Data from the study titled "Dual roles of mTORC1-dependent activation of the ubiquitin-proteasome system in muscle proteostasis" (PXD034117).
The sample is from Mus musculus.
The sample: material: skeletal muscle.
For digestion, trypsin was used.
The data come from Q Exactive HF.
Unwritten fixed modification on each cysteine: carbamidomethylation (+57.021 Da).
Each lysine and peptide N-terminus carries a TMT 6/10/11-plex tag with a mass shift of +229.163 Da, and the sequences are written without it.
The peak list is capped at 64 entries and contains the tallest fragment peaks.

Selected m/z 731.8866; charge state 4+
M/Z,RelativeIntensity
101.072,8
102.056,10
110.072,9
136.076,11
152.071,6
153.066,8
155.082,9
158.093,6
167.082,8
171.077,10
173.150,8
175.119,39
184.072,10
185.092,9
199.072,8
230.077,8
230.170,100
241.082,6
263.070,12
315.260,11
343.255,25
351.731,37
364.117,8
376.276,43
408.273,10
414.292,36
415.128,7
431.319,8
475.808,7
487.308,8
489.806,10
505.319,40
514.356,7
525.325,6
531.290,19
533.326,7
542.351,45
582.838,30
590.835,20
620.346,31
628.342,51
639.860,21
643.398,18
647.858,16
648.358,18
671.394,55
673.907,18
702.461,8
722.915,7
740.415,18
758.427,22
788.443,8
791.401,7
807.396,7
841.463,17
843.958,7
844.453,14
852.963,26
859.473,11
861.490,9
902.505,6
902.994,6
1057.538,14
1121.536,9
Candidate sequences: {"LAQESTM[+15.9949]DVENDKQQLDEK": "99%"}
Elemental formula: C114[13C]12H209N28[15N]3O45S
Monoisotopic mass: 2923.5053 Da
Mass error: +4.1 ppm
Share of listed intensity explained: 58%
Bond coverage: 14 of 18
From protein: Myosin-1 (Myh1, Q5SX40)
Residues: 1068-1086
Measured neutral mass: 2923.517 Da
What each peak is: 376.276 y1 | 505.319 y2 | 620.346 y3 | 861.490 y5 | 673.907 y7++ | 788.443 y9++ | 852.963 y10++ | 902.505 y11++ | 343.255 b1 | 414.292 b2 | 542.351 b3 | 671.394 b4 | 758.427 b5 | 859.473 b6 | 1121.536 b8 | 487.308 y2-H2O | 843.958 y10-H2O++ | 525.325 b3-NH3 | 740.415 b5-H2O | 841.463 b6-H2O | 1057.538 b8-CH4SO | 315.260 a1 | 514.356 a3 | 643.398 a4 | 230.077 internal ND | 263.070 internal M[+15.9949]D | 364.117 internal TM[+15.9949]D | 101.072 imm. Q | 102.056 imm. E | 230.170 whole tag